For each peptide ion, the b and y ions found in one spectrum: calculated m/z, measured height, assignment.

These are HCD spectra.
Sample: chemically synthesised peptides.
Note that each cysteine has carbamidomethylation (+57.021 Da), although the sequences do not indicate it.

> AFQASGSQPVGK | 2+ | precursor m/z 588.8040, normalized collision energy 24
147.113	10	y1
204.134	45	y2
219.113	40	b2
347.171	65	b3
400.255	35	y4
418.208	25	b4
479.751	45	y10²⁺
672.367	49	y7
759.400	84	y8
830.437	100	y9
958.495	38	y10

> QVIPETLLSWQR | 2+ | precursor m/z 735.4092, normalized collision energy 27
175.119	2	y1
228.134	50	b2
303.178	2	y2
341.218	28	b3
438.271	1	b4
489.257	3	y3
565.304	37	y9²⁺
567.314	1	b5
576.289	9	y4
621.846	12	y10²⁺
668.361	1	b6
689.373	7	y5
781.445	1	b7
802.457	4	y6
894.529	1	b8
903.505	8	y7
1032.547	3	y8
1129.600	100	y9
1242.684	13	y10
1341.753	1	y11

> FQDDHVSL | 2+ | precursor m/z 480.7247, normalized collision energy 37
110.071	100	Imm-H
132.102	46	y1
219.134	64	y2
276.134	28	b2
318.202	2	y3
322.127	16	b5²⁺
391.161	5	b3
455.261	16	y4
506.188	15	b4
570.288	9	y5
643.247	50	b5
685.315	13	y6
742.315	3	b6
813.374	6	y7
829.348	2	b7

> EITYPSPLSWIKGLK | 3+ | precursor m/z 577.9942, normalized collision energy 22
147.113	1	y1
243.134	4	b2
317.218	1	y3
344.182	1	b3
416.258	1	y7²⁺
507.245	1	b4
521.326	5	y9²⁺
564.842	2	y10²⁺
613.369	100	y11²⁺
694.900	11	y12²⁺
745.424	22	y13²⁺
793.435	1	b14²⁺
831.509	1	y7
1041.646	1	y9
1225.730	1	y11